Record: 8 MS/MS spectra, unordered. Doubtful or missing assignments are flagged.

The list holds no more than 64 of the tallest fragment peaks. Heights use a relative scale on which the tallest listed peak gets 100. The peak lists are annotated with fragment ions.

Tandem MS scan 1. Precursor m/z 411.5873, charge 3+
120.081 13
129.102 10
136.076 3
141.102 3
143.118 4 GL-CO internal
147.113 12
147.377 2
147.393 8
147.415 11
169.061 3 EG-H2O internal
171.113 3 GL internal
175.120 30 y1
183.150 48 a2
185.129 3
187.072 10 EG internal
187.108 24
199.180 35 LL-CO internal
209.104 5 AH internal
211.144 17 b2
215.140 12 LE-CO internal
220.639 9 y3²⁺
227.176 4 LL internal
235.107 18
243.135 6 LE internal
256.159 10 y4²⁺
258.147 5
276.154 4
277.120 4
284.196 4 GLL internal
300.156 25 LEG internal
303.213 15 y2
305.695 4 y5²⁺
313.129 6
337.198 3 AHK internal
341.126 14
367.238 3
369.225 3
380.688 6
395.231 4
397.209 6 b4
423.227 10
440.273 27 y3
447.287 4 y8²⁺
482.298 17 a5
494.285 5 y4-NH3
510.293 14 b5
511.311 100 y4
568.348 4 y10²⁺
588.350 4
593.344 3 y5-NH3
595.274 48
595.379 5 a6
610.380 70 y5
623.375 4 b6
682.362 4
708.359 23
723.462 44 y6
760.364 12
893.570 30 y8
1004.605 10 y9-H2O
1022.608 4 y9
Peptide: PLEGLLVAHKR 99%
Modified residues: none
Calculated mass: 1231.7401 Da
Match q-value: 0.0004
Stretches of unproven order: none

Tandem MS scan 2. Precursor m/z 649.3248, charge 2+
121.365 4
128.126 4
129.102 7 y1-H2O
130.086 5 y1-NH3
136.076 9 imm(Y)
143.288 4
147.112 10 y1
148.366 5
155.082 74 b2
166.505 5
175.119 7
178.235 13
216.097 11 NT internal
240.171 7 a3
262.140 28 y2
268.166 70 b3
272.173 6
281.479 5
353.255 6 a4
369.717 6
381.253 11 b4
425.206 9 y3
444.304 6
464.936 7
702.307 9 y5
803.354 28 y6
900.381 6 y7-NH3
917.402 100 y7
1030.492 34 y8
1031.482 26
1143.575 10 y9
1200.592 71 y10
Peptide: PGLINTNYYDK 99%
Modified residues: none
Calculated mass: 1296.6350 Da
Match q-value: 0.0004
Stretches of unproven order: N7-Y8

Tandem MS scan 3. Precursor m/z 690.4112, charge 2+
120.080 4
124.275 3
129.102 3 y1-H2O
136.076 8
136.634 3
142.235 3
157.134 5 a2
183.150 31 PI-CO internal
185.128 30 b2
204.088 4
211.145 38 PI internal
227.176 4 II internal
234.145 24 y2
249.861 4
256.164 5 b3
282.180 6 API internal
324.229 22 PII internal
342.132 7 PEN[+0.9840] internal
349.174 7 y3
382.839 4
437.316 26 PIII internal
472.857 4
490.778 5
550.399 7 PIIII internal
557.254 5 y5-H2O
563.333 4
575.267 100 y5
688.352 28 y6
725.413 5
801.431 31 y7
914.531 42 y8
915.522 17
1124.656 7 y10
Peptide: LAAPIIIIPEN[+0.9840]SK 99%
Modified residues: deamidation on N11
Calculated mass: 1378.8072 Da
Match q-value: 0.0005
Stretches of unproven order: L1-A2, P4-I5, P9-E10, S12-K13

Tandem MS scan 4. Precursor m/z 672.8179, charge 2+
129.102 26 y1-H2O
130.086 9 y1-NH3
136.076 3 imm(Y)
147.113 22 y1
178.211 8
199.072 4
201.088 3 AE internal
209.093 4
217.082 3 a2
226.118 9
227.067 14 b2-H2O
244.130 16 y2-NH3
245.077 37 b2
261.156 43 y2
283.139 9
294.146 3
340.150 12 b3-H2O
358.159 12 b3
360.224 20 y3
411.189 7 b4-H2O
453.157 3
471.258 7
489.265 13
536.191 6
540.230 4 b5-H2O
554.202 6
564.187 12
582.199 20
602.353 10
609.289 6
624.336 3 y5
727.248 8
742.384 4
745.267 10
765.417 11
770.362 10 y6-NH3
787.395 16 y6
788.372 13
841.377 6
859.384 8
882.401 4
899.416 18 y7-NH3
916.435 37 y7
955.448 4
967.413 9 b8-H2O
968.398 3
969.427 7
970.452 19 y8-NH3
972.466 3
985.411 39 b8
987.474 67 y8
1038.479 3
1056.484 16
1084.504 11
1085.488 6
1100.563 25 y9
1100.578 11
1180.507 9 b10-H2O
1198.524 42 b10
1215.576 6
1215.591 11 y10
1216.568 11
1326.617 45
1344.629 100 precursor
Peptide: EDLAEYLEVNK + a sodium ion in place of a proton (+21.982 Da) (site open) 90%

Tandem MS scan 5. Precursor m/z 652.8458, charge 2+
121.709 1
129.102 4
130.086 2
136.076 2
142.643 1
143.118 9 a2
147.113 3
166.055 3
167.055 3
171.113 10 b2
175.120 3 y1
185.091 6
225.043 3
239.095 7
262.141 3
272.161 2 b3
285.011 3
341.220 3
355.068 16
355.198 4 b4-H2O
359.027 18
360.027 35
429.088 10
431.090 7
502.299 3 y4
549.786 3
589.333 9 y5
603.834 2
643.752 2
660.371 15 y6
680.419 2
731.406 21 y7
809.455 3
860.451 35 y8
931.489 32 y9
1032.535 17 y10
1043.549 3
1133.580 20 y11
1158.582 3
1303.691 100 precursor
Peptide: AVTTAEAASVVER as its M+1 isotope 99%
Modified residues: none
Calculated mass: 1302.6779 Da
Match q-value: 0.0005
Stretches of unproven order: A1-V2, V10-E12

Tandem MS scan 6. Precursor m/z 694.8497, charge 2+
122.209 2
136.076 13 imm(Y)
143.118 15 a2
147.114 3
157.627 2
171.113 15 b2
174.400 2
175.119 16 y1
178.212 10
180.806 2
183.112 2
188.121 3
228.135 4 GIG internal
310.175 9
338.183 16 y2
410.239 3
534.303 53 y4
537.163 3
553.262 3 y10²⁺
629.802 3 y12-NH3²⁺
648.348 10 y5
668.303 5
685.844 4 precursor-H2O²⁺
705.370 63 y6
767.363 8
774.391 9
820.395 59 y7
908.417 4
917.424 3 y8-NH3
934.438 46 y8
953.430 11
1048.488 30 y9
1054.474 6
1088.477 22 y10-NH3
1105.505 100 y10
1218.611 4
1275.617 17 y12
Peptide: IGIGNNN[+0.9840]GNPVYR 99%
Modified residues: deamidation on N7
Calculated mass: 1387.6844 Da
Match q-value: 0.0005
Stretches of unproven order: P10-V11

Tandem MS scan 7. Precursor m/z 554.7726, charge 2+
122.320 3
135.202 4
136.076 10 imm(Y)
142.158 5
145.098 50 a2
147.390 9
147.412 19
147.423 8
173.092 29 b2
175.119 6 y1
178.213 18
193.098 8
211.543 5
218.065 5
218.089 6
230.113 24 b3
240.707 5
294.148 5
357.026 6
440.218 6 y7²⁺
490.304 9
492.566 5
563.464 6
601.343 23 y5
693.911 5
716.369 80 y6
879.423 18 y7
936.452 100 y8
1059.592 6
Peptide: TAGYN[+0.9840]NVNVR 95%
Modified residues: deamidation on N5
Calculated mass: 1107.5309 Da
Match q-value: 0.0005
Stretches of unproven order: T1-A2, N6-V9

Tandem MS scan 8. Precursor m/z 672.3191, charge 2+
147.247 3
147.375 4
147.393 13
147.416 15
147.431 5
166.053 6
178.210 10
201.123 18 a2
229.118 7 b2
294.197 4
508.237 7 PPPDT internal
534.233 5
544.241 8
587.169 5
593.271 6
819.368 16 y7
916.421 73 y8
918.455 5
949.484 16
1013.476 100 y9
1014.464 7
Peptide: DITPPPDTM[+15.9949]SPR as its M+1 isotope 75%; else another sequence or form 25%

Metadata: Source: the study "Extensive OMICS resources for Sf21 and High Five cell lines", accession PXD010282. The study's record names Spodoptera frugiperda and Trichoplusia ni. For digestion, trypsin was used. Fragment peaks have been charge-reduced to 1+ wherever their charge could be determined.